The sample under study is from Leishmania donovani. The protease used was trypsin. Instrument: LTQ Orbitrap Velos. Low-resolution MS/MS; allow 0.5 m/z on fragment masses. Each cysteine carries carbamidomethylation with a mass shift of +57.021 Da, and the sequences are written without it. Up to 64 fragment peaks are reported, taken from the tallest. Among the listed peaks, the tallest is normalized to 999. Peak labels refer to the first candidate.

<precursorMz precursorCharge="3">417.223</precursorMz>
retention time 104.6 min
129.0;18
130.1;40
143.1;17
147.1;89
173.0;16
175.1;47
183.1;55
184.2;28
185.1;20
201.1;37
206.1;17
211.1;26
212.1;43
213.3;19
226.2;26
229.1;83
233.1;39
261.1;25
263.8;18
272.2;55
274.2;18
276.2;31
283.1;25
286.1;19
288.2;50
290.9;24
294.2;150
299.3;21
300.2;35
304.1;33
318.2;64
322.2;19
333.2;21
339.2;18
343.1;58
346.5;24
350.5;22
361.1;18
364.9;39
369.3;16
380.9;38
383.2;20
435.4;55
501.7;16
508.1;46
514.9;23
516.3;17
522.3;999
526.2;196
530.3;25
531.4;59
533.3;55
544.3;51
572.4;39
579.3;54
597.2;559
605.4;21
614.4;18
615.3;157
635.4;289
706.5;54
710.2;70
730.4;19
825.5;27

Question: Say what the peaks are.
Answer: y1-NH3 (130.1), y1 (147.1), y2 (294.2), y5++ (318.2), y4 (522.3), b4-H2O (526.2), b4 (544.3), b5-H2O (597.2), b5 (615.3), y5 (635.4), y6 (706.5)

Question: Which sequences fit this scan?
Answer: EREEALDIFK
How sure: firm

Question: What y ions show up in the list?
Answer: y1, y2, y4, y5 and y6.